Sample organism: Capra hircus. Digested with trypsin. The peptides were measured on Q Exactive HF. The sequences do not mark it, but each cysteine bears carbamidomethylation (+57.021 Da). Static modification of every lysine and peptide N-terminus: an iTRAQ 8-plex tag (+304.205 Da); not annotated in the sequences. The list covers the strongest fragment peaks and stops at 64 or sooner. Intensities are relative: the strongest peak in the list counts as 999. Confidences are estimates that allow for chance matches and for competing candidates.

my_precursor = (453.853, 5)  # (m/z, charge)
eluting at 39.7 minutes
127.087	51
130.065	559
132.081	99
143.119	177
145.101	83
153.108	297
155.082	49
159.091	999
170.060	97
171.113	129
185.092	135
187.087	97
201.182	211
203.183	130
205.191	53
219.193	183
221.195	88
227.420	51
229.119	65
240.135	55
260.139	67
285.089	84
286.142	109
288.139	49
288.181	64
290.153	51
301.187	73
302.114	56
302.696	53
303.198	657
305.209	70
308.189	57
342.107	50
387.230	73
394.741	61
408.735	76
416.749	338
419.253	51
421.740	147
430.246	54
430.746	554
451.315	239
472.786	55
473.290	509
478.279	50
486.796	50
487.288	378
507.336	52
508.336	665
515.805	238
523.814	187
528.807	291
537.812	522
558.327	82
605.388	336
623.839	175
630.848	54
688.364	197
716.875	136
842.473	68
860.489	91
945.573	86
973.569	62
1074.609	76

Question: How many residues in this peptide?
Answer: 15 residues in total.

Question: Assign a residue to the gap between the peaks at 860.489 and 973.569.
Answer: The gap amounts to 113.080; the matching residue is leucine or isoleucine (L/I) at residue mass 113.084.

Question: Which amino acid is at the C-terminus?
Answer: The residue is lysine (K).

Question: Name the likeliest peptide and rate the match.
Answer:
1) NRPTSITWDGLDPGK (99%)

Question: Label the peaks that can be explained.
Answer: {"y1": 451.315, "y2": 508.336, "y3": 605.388, "y3^2": 303.198, "b1": 419.253, "b2^2": 288.181, "b4^2": 387.230, "b5": 860.489, "b5^2": 430.746, "b6": 973.569, "b6^2": 487.288, "b7": 1074.609, "b7^2": 537.812, "b8^2": 630.848, "b9^2": 688.364, "b10^2": 716.875, "b2-NH3": 558.327, "b5-H2O": 842.473, "b5-H2O^2": 421.740, "b6-H2O^2": 478.279, "b7-H2O^2": 528.807, "a6": 945.573, "int. PG-CO": 127.087, "int. GL-CO": 143.119, "int. PG": 155.082, "int. GL": 171.113, "int. LD": 229.119, "int. WD": 302.114, "immonium W": 159.091, "whole tag": 305.209}

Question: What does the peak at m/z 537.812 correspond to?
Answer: The peak at m/z 537.812 is b7^2: the first 7 residues (NRPTSIT), charge 2+.

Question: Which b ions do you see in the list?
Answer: b1, b2, b4, b5, b6, b7, b8, b9 and b10.